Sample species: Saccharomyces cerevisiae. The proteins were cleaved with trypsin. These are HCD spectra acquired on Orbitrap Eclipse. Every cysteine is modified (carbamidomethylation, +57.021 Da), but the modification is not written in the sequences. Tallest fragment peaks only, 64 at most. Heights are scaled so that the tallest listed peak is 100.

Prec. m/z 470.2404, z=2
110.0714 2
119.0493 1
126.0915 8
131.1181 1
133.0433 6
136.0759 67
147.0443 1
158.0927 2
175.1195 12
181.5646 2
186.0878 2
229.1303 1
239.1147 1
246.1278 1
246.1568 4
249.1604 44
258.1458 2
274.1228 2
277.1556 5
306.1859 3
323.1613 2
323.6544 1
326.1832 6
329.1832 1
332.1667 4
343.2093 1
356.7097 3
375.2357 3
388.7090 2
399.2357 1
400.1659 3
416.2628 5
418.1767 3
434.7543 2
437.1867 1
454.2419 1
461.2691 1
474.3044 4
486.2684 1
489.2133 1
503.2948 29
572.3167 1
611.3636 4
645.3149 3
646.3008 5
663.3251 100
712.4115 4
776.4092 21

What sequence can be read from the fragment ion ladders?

The precursor ion at m/z 470.2404 carries charge 2+, so its neutral mass is 938.466 Da.

y series (read from the C-terminus; start 19.018, water plus a proton):
y1 175.1195: +156.1017 = R
y2 246.1568: +71.0373 = A
y(n) 416.2628: +170.1060 = maybe A + V, or G + L/I; order not shown
y(n) 503.2948: +87.0320 = S
y(n) 663.3251: +160.0303 = C(+57.02)
y(n) 776.4092: +113.0841 = L/I
End of the y ladder to MH+: 163.06 = Y

b ions in order from the N-terminus, measured from a proton (1.007):
b2 277.1556: +276.1483 = maybe L/I + Y; order not shown
b3 437.1867: +160.0311 = C(+57.02)

Combined: YLCS<gap 170.1060>AR. These steps give only the mass of each gap. Leu and Ile weigh the same, so both are written L.

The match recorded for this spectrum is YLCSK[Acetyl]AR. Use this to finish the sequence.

- K[Acetyl]: calculated 170.106, observed 170.1060
Calculated mass 938.464 Da; observed 938.466 Da.

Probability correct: 99%
Peak labels: 175.12: y_1+ +R | 246.16: y_2+ +A | 416.26: y_3+ +K[Acetyl] | 503.29: y_4+ +S | 663.33: y_5+ +C | 332.17: y_5++ | 776.41: y_6+ +L | 388.71: y_6++ | 277.16: b_2+ +YL | 437.19: b_3+ +C | 158.09: y_1-NH3+ | 229.13: y_2-NH3+ | 399.24: y_3-NH3+ | 486.27: y_4-NH3+ | 645.31: y_5-H2O+ | 646.30: y_5-NH3+ | 323.16: y_5-H2O++ | 323.65: y_5-NH3++ | 249.16: a_2+ | 246.13: internal LC-CO | 258.15: internal SK[Acetyl] | 274.12: internal LC | 329.18: internal SK[Acetyl]A | 400.17: internal CSK[Acetyl]-H2O | 418.18: internal CSK[Acetyl] | 489.21: internal CSK[Acetyl]A | 126.09: K(ac)-NH3 immonium | 133.04: C(cam) immonium | 136.08: Y immonium